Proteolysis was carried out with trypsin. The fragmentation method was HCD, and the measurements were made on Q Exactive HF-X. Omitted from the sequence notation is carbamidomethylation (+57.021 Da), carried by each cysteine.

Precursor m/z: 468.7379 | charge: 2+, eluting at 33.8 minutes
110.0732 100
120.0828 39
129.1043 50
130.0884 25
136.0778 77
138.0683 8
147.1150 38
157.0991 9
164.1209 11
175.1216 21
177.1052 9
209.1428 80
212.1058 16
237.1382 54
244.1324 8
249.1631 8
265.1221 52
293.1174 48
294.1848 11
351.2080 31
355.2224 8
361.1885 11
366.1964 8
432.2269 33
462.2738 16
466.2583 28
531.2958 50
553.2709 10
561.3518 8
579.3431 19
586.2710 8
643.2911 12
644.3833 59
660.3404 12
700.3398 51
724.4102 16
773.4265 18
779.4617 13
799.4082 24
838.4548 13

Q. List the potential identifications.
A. HVFSDGFK
Assignment confidence: 99%

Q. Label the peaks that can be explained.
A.
110.07	imm(H)
120.08	imm(F)
129.10	y1-H2O
130.09	y1-NH3
147.12	y1
209.14	a2
237.14	b2
294.18	y2
351.21	y3
366.20	b3-H2O
553.27	y5
586.27	b5
643.29	b6
700.34	y6
799.41	y7
Probable co-eluting peptide: YEIVAGER/2 at m/z 468.75, with y1 175.12, b2 293.12, y3 361.19, y4 432.23, y5 531.30, y6 644.38, y7 773.43